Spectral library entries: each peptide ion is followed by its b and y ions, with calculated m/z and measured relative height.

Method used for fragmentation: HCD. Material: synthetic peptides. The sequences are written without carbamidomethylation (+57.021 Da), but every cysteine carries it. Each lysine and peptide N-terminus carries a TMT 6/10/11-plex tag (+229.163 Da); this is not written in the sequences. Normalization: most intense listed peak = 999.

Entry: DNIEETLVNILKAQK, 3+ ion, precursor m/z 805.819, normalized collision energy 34
345.197 666 b1
376.276 753 y1
459.240 376 b2
466.818 478 y4^2+
504.334 550 y2
523.360 579 y5^2+
572.324 579 b3
575.371 999 y3
579.902 362 y6^2+
636.924 608 y7^2+
686.458 275 y8^2+
701.367 376 b4
743.000 145 y9^2+
830.409 304 b5
858.045 232 y11^2+
921.043 507 b12^2+
922.567 246 y12^2+
931.457 246 b6
932.629 304 y4
956.561 246 b13^2+
979.109 116 y13^2+
1020.591 174 b14^2+
1036.130 145 y14^2+
1044.541 188 b7
1143.609 145 b8
1158.797 43 y6
1257.652 72 b9
1272.840 101 y7
1370.736 29 b10

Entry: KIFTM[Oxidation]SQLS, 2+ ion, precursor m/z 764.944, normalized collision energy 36
106.050 42 y1
219.134 85 y2
474.818 659 b4^2+
548.335 361 b5^2+
587.428 425 b1
591.852 446 b6^2+
655.881 999 b7^2+
700.512 234 b2
712.423 191 b8^2+
847.581 234 b3
948.628 255 b4
1095.664 42 b5
1182.696 64 b6
1310.754 106 b7

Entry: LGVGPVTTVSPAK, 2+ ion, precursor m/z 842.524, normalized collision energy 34
343.254 490 b1
376.276 410 y1
400.276 500 b2
447.313 30 y2
499.344 859 b3
544.366 999 y3
556.366 490 b4
593.356 20 y10^2+
631.398 819 y4
653.418 40 b5
671.401 20 y12^2+
730.466 210 y5
752.487 240 b6
831.514 260 y6
853.534 150 b7
932.561 290 y7
954.582 180 b8
1031.630 30 y8
1053.651 250 b9
1128.683 250 y9
1140.683 280 b10
1185.704 480 y10
1284.772 50 y11
1308.772 50 b12
1341.794 170 y12

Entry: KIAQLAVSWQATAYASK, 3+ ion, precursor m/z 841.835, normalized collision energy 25
376.276 333 y1
463.308 500 y2
534.345 500 y3
542.368 333 b6^2+
591.902 500 b7^2+
635.418 500 b8^2+
697.408 833 y4
768.445 500 y5
792.487 999 b10^2+
828.006 999 b11^2+
869.493 666 y6
878.530 666 b12^2+
914.048 666 b13^2+
940.530 666 y7
995.580 500 b14^2+
1031.099 333 b15^2+
1068.589 333 y8
1341.700 166 y10

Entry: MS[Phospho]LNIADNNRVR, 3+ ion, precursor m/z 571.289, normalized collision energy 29
175.119 300 y1
215.648 10 y3^2+
272.669 20 y4^2+
274.187 50 y2
329.691 999 y5^2+
361.211 60 b1
387.204 50 y6^2+
422.723 80 y7^2+
430.288 10 y3
479.265 100 y8^2+
528.209 30 b2
536.286 80 y9^2+
592.828 360 y10^2+
658.374 60 y5
755.336 140 b4
769.373 50 b11^2+
773.401 20 y6
844.438 20 y7
868.420 20 b5
957.522 40 y8
1054.484 50 b7

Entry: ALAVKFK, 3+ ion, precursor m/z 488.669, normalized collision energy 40
301.207 959 b1
376.276 599 y1
414.291 679 b2
440.805 160 y3^2+
471.331 230 b5^2+
485.328 999 b3
490.339 220 y4^2+
523.344 809 y2
525.857 450 y5^2+
544.865 100 b6^2+
582.399 470 y6^2+
584.397 549 b4
880.602 180 y3
941.655 20 b5
979.670 110 y4
1050.708 90 y5
1163.792 20 y6